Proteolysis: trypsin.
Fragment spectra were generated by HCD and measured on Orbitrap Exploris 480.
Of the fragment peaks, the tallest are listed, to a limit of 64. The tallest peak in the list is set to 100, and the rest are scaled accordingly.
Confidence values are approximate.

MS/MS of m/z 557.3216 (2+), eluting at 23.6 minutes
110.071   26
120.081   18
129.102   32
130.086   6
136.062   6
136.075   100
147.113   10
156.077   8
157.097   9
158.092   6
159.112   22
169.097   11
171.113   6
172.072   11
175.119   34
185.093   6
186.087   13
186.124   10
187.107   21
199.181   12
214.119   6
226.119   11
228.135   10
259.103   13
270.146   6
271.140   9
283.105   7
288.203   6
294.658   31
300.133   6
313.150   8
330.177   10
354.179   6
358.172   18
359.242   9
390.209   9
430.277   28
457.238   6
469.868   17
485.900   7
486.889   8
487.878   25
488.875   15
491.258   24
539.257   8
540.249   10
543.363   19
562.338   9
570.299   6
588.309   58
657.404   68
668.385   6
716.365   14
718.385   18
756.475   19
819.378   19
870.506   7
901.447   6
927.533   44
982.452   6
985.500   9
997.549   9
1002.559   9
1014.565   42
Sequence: VSGNVNIAALR
Reliability: secure, 99%
Mods: none
Formula: C47H84N16O15
Monoisotopic mass: 1112.6302 Da
Precursor error: -1.4 ppm
Explained intensity: 39%
Bond coverage: 10 of 10
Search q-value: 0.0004
What each peak is:
110.071   26 unassigned
120.081   18 unassigned
129.102   32 unassigned
130.086   6 unassigned
136.062   6 unassigned
136.075   100 unassigned
147.113   10 unassigned
156.077   8 unassigned
157.097   9 unassigned
158.092   6 y1-NH3
159.112   22 a2
169.097   11 b2-H2O
171.113   6 unassigned
172.072   11 unassigned
175.119   34 y1
185.093   6 unassigned
186.087   13 unassigned
186.124   10 unassigned
187.107   21 b2
199.181   12 unassigned
214.119   6 unassigned
226.119   11 b3-H2O
228.135   10 unassigned
259.103   13 int SGN
270.146   6 unassigned
271.140   9 int GNV
283.105   7 unassigned
288.203   6 y2
294.658   31 unassigned
300.133   6 unassigned
313.150   8 unassigned
330.177   10 a4
354.179   6 unassigned
358.172   18 b4
359.242   9 y3
390.209   9 unassigned
430.277   28 y4
457.238   6 b5
469.868   17 unassigned
485.900   7 unassigned
486.889   8 unassigned
487.878   25 unassigned
488.875   15 unassigned
491.258   24 unassigned
539.257   8 unassigned
540.249   10 unassigned
543.363   19 y5
562.338   9 unassigned
570.299   6 unassigned
588.309   58 unassigned
657.404   68 y6
668.385   6 unassigned
716.365   14 unassigned
718.385   18 unassigned
756.475   19 y7
819.378   19 unassigned
870.506   7 y8
901.447   6 unassigned
927.533   44 y9
982.452   6 unassigned
985.500   9 unassigned
997.549   9 y10-NH3
1002.559   9 unassigned
1014.565   42 y10